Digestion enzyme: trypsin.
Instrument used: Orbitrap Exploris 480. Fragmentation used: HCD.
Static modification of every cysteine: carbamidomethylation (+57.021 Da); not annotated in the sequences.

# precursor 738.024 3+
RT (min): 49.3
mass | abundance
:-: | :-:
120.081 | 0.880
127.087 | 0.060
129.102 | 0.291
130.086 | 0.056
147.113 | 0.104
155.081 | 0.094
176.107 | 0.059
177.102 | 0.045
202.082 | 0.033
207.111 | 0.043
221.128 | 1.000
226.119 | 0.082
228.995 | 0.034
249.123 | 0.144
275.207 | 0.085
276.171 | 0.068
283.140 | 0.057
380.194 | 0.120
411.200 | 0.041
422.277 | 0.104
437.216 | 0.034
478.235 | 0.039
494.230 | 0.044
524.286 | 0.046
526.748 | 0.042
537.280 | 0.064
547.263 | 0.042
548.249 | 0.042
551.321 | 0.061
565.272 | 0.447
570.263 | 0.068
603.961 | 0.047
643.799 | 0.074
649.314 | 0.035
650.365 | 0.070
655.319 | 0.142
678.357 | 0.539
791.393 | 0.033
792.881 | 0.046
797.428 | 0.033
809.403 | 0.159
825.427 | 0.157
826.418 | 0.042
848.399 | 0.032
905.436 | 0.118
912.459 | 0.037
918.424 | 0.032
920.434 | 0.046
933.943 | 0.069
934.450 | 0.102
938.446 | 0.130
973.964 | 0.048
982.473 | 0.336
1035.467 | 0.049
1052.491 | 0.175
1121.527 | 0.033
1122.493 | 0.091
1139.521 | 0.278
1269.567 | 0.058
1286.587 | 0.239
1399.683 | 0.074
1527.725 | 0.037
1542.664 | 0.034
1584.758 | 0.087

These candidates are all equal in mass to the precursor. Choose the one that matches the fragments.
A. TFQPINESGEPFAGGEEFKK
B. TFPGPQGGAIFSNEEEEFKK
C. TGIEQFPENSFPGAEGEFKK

B, sequence TFPGPQGGAIFSNEEEEFKK.

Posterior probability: 99%
Ions assigned: {"221.128": "a2", "120.081": "Imm-F", "982.473": "y18(2+)", "129.102": "y1-H2O", "1139.521": "y9", "1286.587": "y10", "1052.491": "y8", "809.403": "y6", "249.123": "b2", "655.319": "y18(3+)", "938.446": "y7", "380.194": "internal-PGPQ", "905.436": "y16(2+)", "422.277": "y3", "147.113": "y1", "934.450": "y17(2+) isotope", "155.081": "internal-PG", "1122.493": "y9-NH3", "1584.758": "y14", "275.207": "y2", "226.119": "internal-PQ", "1399.683": "y11", "643.799": "y10(2+)", "933.943": "y17(2+)", "570.263": "y9(2+)", "276.171": "internal-FK", "551.321": "y4", "127.087": "internal-PG-CO", "1269.567": "y10-NH3", "283.140": "internal-GPQ", "130.086": "y1-NH3", "1035.467": "y8-NH3", "973.964": "y18-NH3(2+)", "792.881": "y14(2+)", "920.434": "y7-H2O", "524.286": "internal-PQGGAI", "526.748": "y8(2+)", "411.200": "internal-PQGGA", "1527.725": "y13", "437.216": "internal-PGPQG", "202.082": "internal-SN", "791.393": "y6-H2O", "848.399": "y15-NH3(2+)"}